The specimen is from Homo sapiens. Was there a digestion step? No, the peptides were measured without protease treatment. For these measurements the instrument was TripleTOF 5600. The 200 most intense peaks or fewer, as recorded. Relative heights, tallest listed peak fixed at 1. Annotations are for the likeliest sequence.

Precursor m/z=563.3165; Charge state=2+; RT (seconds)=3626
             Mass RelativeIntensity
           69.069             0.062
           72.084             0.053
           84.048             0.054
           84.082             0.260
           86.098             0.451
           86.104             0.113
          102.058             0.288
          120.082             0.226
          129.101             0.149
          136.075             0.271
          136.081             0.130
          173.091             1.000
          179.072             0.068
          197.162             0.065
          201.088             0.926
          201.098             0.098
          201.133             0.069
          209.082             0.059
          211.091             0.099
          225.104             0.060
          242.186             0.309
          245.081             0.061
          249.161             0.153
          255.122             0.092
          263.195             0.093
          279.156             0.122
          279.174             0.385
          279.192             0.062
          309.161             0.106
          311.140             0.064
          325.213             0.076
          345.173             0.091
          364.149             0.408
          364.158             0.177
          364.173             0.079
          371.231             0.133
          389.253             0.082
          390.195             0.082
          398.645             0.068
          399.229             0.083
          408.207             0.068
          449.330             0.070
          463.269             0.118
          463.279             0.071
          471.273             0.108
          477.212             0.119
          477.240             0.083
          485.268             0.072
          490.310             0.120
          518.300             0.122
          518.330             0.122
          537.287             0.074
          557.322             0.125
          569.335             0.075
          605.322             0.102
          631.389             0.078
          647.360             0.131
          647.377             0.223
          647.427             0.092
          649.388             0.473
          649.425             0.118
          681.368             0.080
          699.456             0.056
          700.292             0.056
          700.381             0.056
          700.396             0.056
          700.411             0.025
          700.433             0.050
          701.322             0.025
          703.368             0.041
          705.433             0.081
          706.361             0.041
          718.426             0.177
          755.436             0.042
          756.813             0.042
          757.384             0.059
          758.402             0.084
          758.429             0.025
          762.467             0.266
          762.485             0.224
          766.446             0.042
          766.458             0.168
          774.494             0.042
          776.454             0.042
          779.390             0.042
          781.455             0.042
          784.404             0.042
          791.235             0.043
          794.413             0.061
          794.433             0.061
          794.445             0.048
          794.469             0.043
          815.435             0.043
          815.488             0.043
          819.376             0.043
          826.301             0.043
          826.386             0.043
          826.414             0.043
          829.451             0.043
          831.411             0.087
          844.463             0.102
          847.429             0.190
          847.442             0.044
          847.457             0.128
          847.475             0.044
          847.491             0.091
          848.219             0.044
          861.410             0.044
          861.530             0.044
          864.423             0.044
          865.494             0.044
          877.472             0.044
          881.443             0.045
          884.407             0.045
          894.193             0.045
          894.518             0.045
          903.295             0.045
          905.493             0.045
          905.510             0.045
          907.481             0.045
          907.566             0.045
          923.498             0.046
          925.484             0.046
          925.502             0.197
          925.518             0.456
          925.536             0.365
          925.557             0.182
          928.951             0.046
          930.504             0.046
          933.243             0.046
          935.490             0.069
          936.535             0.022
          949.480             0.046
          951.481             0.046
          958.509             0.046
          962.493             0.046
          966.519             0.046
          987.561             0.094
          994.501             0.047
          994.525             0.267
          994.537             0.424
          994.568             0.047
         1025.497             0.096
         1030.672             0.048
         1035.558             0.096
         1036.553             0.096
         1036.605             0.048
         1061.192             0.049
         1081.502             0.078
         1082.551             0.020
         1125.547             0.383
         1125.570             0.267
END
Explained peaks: {"279.174": "y2 +FI", "408.207": "y3 +E", "649.388": "y5 +KL", "762.485": "y6 +L", "925.536": "y7 +Y", "463.269": "y7++", "201.088": "b2 +AE", "364.149": "b3 +Y", "477.240": "b4 +L", "605.322": "b5 +K", "718.426": "b6 +L", "847.457": "b7 +E", "994.525": "b8 +F", "390.195": "y3-H2O", "631.389": "y5-H2O", "1036.553": "y8-H2O", "700.396": "b6-H2O", "829.451": "b7-H2O", "173.091": "a2", "371.231": "KLE internal", "518.300": "KLEF internal", "518.330": "YLKL internal", "84.082": "Imm-K-NH3", "86.098": "Imm-L/I", "120.082": "Imm-F", "136.075": "Imm-Y"}
Sequences that fit:
1. AEYLKLEFI (99%)
Modified residues: none
Formula: C55H84N10O15
Mass error: +5.9 ppm